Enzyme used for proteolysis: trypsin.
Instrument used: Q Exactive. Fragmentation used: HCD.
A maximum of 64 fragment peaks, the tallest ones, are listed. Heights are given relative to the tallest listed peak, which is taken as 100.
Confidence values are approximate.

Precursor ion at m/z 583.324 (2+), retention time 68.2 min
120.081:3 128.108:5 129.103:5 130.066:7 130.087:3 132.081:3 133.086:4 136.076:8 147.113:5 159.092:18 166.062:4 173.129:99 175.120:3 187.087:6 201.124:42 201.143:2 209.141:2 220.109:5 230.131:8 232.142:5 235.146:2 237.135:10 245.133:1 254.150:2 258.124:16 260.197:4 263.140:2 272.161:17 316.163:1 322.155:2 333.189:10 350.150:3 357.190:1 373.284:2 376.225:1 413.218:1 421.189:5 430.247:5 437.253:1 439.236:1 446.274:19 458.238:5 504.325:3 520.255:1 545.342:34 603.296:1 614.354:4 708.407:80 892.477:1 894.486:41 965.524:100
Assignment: VTAWYRLEK
P(correct): 40%
Alternative assignments: VTAWRYLEK (prob. 25%)
Fragment ions, taking the likeliest candidate:
y1-H2O 129.10
y1-NH3 130.09
Y immonium 136.08
y1 147.11
W immonium 159.09
a2 173.13
b2 201.12
int. AW-CO 230.13
b3-H2O 254.15
int. AW 258.12
b3 272.16
int. WY-CO 322.16
int. WY 350.15
int. AWY 421.19
a4 430.25
y6-NH3 2+ 439.24
b4 458.24
y4 545.34
b5-H2O 603.30
y5 708.41
y6 894.49
y7 965.52